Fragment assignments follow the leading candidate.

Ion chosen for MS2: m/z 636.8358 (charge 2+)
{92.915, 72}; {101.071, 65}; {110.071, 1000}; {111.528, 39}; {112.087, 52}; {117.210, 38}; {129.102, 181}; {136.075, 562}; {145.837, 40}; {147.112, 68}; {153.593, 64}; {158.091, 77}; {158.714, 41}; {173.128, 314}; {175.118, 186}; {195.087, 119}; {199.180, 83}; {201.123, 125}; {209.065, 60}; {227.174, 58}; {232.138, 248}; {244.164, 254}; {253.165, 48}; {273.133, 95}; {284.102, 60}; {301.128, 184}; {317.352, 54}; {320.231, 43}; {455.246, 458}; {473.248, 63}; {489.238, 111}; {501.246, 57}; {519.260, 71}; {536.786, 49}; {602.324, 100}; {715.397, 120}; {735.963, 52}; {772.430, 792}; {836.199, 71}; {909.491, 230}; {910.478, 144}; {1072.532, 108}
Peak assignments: 101.071 -> imm Q; 110.071 -> imm H; 112.087 -> imm R-NH3; 136.075 -> imm Y; 158.091 -> y1-NH3; 173.128 -> a2; 175.118 -> y1; 195.087 -> int HG; 199.180 -> int LL-CO; 201.123 -> b2; 227.174 -> int LL; 232.138 -> y2; 273.133 -> int YH-CO; 301.128 -> int YH; 455.246 -> y8(2+); 473.248 -> a4; 489.238 -> y4; 501.246 -> b4; 536.786 -> y9(2+); 602.324 -> y5; 715.397 -> y6; 772.430 -> y7; 909.491 -> y8; 1072.532 -> y9
Potential peptides:
#1 SLYHGLLQEGR, probability 99%
PTMs: none
Monoisotopic mass: 1271.6622 Da
Intensity explained: 79%
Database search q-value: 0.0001
Source protein: Pup--protein ligase (NITMOv2_0805, A0A0K2G8H4)
Location: 398-408
Organism: Nitrospira moscoviensis
Order not shown by the fragments: S1-L2, Q8-E9

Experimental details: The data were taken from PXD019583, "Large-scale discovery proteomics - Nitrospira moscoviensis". Biological source: Nitrospira moscoviensis. Conditions of this sample: run type: fraction series; strain: M-1; genome: NZ_CP011801.1; material: cells; medium: NOB mineral salts medium with nitrite; setting: membrane bioreactor, steady state; extract: soluble protein fraction, high pH reversed-phase fractionated; fraction: high pH fraction 4. The protein sample was treated with trypsin for digestion. Measurements were performed with Q Exactive as the instrument.